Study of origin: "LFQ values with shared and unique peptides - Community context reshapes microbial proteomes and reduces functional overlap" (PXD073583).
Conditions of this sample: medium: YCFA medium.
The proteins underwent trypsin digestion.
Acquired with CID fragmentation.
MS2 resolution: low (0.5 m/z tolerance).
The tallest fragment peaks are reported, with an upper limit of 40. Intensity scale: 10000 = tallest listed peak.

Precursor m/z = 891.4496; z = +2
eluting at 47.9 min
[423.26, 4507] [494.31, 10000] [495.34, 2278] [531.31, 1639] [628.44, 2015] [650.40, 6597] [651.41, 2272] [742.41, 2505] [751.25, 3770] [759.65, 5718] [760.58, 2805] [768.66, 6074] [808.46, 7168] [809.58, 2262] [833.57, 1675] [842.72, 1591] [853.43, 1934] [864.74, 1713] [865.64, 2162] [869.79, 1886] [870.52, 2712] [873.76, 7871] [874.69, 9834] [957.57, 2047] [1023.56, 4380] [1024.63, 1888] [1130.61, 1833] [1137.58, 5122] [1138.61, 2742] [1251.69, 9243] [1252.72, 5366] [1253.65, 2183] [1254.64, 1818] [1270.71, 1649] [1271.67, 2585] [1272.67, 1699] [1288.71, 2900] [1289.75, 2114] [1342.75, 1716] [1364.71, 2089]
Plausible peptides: {"VFGNLNNQSGTGVAFTR": 0.99}
Modifications: none | Monoisotopic mass: 1780.8856 Da | Matched intensity: 70% | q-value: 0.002 | From protein: Pyruvate, phosphate dikinase (SAMN02745229_00955, A0A1M5W8Z3) | Protein positions: 246-262 | Observed mass: 1780.885 Da | Peptide ends: one end was not made by the enzyme
Fragment annotation:
  423.26 y3
  494.31 y4
  650.40 y6
  751.25 y7
  808.46 y8
  1023.56 y10
  1137.58 y11
  1251.69 y12
  1364.71 y13
  768.66 y15++
  531.31 b5
  1288.71 b13
  628.44 b6-NH3
  742.41 b7-NH3
  870.52 b8-NH3
  957.57 b9-NH3
  1270.71 b13-H2O
  1271.67 b13-NH3
  1342.75 b14-NH3
  495.34 y4 13C
  651.41 y6 13C
  809.58 y8 13C
  1024.63 y10 13C
  1138.61 y11 13C
  1252.72 y12 13C
  1272.67 b13-NH3 13C
  1289.75 b13 13C